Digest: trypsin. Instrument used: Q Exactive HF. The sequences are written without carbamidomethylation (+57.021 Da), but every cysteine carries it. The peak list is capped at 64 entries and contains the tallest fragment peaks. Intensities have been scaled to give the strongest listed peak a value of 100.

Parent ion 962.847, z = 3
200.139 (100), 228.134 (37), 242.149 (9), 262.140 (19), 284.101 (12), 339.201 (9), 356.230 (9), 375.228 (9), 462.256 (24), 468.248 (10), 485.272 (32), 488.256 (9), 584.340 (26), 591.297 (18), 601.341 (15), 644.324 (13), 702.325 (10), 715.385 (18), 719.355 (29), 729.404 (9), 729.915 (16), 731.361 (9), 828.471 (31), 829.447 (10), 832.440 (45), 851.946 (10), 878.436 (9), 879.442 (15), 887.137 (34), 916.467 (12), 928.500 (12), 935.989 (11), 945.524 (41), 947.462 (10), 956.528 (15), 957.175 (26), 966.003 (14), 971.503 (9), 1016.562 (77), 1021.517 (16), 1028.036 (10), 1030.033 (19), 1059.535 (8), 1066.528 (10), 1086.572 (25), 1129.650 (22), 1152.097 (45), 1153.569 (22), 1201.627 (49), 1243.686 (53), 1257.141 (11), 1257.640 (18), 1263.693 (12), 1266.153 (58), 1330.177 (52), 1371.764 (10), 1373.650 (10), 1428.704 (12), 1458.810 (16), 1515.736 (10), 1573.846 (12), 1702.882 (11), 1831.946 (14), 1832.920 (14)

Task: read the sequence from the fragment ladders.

Neutral precursor mass: 2885.519 Da, from m/z 962.847 at charge 3+.

y series, read from the C-terminus, starting from water plus a proton (19.018):
y2 262.140: +243.122 = perhaps D + K, or R + S (order unknown)
y3 375.228: +113.088 = L/I
y4 462.256: +87.028 = S
y5 591.297: +129.041 = E
y6 719.355: +128.058 = Q
y7 832.440: +113.085 = L/I
y8 945.524: +113.084 = L/I
y9 1016.562: +71.038 = A
y10 1129.650: +113.088 = L/I
y11 1243.686: +114.036 = N
y13 1458.810: +215.124 = perhaps K + S (order unknown)
y14 1573.846: +115.036 = D
y15 1702.882: +129.036 = E
What is left from the last y ion to MH+: 1183.64 = an unread stretch

b ions read from the N-terminal end; the starting point is a proton (1.007):
b2 228.134: +227.127 = perhaps A + R, or L/I + N, or Q + V (order unknown)
b3 356.230: +128.096 = K
b4 485.272: +129.042 = E
b5 584.340: +99.068 = V
b6 715.385: +131.045 = M
b7 828.471: +113.086 = L/I
b8 956.528: +128.057 = Q
b(n) 1428.704: +472.176 = an unread stretch
b(n) 1515.736: +87.032 = S

From b 956.528, y 1702.882 and the neutral mass: 228.12 = perhaps D + L/I, or E + V (order unknown)
From b 1515.736, y 1243.686 and the neutral mass: 128.11 = K

Result: {227.127}KEVMLQ{228.12}EDSKNLALLQESL{243.122}, incomplete where a mass is shown. L stands for leucine or isoleucine, which have the same mass.

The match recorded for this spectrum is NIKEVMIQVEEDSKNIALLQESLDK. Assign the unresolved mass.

227.127 Da is NI, whose residues add up to 227.127.
228.12 Da is VE, whose residues add up to 228.111.
243.122 Da is DK, whose residues add up to 243.122.
The whole peptide comes to 2885.506 Da, against 2885.519 measured.

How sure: 99%
Peak labels: 262.140 is y(2), 375.228 is y(3), 462.256 is y(4), 591.297 is y(5), 719.355 is y(6), 832.440 is y(7), 945.524 is y(8), 1016.562 is y(9), 1129.650 is y(10), 1243.686 is y(11), 1458.810 is y(13), 729.915 is y(13)^2, 1573.846 is y(14), 1702.882 is y(15), 851.946 is y(15)^2, 1831.946 is y(16), 916.467 is y(16)^2, 966.003 is y(17)^2, 1030.033 is y(18)^2, 1086.572 is y(19)^2, 1152.097 is y(20)^2, 1201.627 is y(21)^2, 1266.153 is y(22)^2, 887.137 is y(23)^3, 228.134 is b(2), 356.230 is b(3), 485.272 is b(4), 584.340 is b(5), 715.385 is b(6), 828.471 is b(7), 956.528 is b(8), 1428.704 is b(12), 1515.736 is b(13), 879.442 is b(15)^2, 935.989 is b(16)^2, 971.503 is b(17)^2, 1028.036 is b(18)^2, 702.325 is y(6)-NH3, 928.500 is y(8)-NH3, 1021.517 is y(18)-NH3^2, 1257.141 is y(22)-H2O^2, 1257.640 is y(22)-NH3^2, 339.201 is b(3)-NH3, 468.248 is b(4)-NH3, 200.139 is a(2), 957.175 is p-NH3^3, 242.149 is int IQ, 488.256 is int KEVM